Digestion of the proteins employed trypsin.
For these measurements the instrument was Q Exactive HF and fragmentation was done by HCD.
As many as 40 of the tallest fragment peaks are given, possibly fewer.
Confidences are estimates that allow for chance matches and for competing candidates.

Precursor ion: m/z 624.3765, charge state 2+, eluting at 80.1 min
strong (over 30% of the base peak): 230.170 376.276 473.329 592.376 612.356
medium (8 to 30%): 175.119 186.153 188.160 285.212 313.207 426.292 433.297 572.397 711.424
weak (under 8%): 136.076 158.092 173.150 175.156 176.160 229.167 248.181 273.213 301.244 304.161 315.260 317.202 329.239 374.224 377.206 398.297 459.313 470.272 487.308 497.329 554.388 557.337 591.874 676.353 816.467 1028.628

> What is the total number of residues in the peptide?
A total of 7 residues.

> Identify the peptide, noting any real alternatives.
1) [TMT6plex]-M[Oxidation]LADVPK[TMT6plex] (high, 98%)

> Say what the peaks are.
ion	m/z
cleaved tag	230.170
y1	376.276
b1	377.206
b2-CH4SO	426.292
y2	473.329
b3-CH4SO	497.329
y3-H2O	554.388
y3	572.397
prec-CH4SO++	592.376
b4-CH4SO	612.356
b4	676.353
b5-CH4SO	711.424

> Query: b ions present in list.
b1 and b4.

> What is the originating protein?
40S ribosomal protein S25 (EMIHUDRAFT_60245, R1CXH0), residues 12 to 18.

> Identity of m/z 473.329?
Identity of m/z 473.329: y2 - the last 2 residues (PK), charge 1+.

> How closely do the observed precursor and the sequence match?
From the calculated m/z, 624.3753, an error of +1.9 ppm follows.